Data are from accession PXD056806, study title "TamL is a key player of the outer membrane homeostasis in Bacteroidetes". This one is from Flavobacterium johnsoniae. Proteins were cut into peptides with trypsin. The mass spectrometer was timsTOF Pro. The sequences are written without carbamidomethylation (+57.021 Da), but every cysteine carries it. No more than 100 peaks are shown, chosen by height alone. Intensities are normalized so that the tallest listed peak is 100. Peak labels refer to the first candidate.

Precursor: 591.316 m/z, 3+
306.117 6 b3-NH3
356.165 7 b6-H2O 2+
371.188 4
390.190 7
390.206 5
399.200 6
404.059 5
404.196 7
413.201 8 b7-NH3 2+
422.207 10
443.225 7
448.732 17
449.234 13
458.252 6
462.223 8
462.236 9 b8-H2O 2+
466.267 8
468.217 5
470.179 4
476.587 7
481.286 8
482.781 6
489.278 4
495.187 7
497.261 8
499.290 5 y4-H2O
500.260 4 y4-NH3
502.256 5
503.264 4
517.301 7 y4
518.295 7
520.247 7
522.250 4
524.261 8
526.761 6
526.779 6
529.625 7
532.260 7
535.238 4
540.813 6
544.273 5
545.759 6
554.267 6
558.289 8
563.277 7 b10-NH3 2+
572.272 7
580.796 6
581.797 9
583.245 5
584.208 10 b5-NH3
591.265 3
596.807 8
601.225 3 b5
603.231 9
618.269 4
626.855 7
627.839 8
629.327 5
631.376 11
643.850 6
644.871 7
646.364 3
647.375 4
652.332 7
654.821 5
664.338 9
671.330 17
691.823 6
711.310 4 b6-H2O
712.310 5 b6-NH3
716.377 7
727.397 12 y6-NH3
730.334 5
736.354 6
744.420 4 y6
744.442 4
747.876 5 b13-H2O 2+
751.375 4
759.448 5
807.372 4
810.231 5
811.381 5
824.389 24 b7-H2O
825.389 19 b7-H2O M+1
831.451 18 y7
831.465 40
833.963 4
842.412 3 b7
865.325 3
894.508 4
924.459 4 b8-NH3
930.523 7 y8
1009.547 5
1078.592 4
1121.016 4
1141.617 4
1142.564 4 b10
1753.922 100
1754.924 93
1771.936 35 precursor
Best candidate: QGHYDKIVSNIQEIK (prob. 99%)
Chemical formula: C78H126N22O25
Backbone bonds with an ion: 6 of 14
Precursor neutral mass: 1770.926 Da